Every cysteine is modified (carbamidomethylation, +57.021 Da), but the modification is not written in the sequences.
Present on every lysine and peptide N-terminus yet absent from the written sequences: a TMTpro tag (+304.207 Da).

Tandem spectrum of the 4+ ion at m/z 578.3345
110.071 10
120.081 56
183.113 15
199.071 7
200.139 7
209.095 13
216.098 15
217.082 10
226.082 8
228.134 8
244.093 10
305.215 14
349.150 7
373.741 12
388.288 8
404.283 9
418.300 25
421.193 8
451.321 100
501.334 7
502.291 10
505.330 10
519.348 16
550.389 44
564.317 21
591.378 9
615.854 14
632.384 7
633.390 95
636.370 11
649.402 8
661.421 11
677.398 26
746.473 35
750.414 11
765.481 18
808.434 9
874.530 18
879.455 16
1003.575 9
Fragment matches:
y1 451.321
y2 550.389
y4 765.481
b1 418.300
b2 519.348
b3 633.390
b4 746.473
b5 874.530
b6 1003.575
y3-NH3 661.421
b2-H2O 501.334
int SE-H2O 199.071
int NL-CO 200.139
int TN 216.098
int SE 217.082
int EN-H2O 226.082
int NL 228.134
int EN 244.093
whole tag 305.215
Top hit: LTNLQENLSEVSQVK - high, 99%
Molecular formula: C88[13C]14H174N22[15N]4O33
Precursor mass error: +0.1 ppm
Backbone bonds with an ion: 9 of 14
Neutral mass: 2309.309 Da
Order taken from the database: N7-V11, S12-Q13

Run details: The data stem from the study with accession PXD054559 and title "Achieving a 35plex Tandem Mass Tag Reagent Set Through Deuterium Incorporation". The analysed material came from Homo sapiens. Recorded for this sample: material: cells. Proteins were subjected to digestion with trypsin. Fragmentation mode: HCD.